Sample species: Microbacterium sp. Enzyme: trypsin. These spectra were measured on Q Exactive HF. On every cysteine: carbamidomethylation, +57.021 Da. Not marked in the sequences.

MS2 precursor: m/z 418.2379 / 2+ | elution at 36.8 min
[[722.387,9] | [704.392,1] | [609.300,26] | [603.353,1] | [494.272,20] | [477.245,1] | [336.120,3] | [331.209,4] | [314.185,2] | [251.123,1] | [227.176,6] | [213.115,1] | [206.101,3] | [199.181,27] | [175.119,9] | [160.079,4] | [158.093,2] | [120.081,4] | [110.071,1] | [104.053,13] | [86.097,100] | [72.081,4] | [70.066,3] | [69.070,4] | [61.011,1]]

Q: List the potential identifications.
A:
1) ILDYGVR: near certain

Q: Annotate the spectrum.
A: {"86.097": "immonium L/I", "199.181": "a2", "609.300": "y5", "494.272": "y4", "175.119": "y1", "722.387": "y6", "227.176": "b2", "331.209": "y3", "72.081": "immonium V", "336.120": "int(DYG)", "314.185": "y3-NH3", "158.093": "y1-NH3", "477.245": "y4-NH3"}

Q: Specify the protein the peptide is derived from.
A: MaoC family dehydratase N-terminal domain-containing protein (NMQ05_14415, A0ACD4B3R5, Microbacterium maritypicum), residues 74 to 80 (shared; other genes: 2).

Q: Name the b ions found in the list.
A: b2.